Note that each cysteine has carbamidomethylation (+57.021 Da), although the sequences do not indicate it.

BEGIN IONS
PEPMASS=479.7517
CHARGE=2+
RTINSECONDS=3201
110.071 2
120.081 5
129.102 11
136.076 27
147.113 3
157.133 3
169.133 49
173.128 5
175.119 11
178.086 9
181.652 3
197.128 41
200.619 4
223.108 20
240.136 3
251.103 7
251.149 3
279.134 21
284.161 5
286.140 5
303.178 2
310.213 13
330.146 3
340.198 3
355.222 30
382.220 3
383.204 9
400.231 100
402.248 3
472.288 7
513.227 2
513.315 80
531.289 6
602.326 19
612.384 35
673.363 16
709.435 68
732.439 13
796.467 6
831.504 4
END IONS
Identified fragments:
y5 602.326
y6 673.363
y1 175.119
y4 531.289
b3 286.140
y3 402.248
Peptide call: GDLAAELNR (highly likely)
Calculated monoisotopic mass: 957.4880 Da
Precursor error: +0.9 ppm
Explained intensity: 9%
Source protein: Protein Rv3254 (Rv3254, O05897)
Species: Mycobacterium tuberculosis
Precursor neutral mass: 957.489 Da
Another precursor seems to contribute: YSPVLPAGR (2+, m/z 480.27): b2 251.103, y3 303.178, y4 400.231, y5 513.315, y6 612.384, y7 709.435, y8 796.467

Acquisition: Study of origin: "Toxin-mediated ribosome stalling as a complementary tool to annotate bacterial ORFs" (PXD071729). The specimen is from Mycobacterium tuberculosis H37Rv. Digestion: trypsin. These spectra were measured on Orbitrap Eclipse.